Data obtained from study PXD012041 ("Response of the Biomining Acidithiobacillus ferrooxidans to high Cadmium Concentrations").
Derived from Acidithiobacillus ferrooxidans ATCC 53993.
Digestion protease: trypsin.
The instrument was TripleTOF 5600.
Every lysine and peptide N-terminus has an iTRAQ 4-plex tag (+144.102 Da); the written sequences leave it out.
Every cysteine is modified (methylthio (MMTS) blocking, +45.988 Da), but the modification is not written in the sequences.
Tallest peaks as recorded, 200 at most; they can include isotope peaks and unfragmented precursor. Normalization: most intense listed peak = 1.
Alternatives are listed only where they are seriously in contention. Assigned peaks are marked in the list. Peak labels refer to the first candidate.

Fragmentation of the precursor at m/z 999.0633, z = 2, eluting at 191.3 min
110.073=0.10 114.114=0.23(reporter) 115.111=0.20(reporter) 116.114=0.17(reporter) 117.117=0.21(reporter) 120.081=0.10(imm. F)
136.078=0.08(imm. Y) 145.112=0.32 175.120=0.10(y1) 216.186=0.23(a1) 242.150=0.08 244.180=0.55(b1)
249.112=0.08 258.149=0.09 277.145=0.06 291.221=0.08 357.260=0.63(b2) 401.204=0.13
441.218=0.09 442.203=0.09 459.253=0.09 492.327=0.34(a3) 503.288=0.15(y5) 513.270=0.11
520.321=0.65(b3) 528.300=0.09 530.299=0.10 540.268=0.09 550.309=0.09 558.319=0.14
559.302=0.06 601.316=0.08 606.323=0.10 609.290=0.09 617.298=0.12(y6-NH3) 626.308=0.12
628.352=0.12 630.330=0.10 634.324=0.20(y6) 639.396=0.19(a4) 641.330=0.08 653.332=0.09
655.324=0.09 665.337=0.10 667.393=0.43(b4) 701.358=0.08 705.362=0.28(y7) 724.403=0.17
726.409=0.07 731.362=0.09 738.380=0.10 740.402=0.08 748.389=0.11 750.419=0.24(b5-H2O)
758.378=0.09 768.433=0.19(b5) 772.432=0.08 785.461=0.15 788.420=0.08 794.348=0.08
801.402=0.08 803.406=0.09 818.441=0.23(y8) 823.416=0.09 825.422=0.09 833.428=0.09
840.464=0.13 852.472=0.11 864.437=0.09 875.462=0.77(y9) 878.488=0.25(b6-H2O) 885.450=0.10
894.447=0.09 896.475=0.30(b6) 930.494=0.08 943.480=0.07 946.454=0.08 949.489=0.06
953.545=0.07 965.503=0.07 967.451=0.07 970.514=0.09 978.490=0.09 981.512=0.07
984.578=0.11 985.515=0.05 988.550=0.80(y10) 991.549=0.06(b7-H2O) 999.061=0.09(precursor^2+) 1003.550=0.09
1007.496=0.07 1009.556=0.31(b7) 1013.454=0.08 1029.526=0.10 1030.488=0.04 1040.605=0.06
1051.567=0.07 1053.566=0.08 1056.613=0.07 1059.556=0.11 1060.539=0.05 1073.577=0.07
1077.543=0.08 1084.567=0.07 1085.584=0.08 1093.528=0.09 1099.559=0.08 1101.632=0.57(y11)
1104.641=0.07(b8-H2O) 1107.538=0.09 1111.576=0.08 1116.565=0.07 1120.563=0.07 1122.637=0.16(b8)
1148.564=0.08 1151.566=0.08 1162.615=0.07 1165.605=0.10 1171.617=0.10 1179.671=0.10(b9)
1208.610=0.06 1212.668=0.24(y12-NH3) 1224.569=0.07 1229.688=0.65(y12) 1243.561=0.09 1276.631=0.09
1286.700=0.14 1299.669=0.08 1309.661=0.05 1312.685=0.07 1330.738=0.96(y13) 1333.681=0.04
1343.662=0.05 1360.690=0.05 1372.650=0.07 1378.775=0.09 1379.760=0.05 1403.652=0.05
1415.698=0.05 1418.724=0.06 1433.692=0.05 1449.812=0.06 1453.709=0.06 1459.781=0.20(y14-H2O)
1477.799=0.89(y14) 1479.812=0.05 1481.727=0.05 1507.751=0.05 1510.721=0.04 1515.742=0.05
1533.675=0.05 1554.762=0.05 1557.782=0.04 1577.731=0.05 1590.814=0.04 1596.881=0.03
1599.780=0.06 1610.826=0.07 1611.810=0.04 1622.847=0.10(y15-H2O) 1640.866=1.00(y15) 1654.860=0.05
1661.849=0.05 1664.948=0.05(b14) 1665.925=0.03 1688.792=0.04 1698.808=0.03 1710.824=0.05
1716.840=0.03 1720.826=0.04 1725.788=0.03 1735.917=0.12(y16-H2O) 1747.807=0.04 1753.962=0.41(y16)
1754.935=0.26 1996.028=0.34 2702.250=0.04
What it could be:
#1 VIYFTQLLGLAMGLSAR - firm
Intensity explained: 55%
Observed mass: 1996.112 Da
Residues the ladder does not order: G13-L14, S15-A16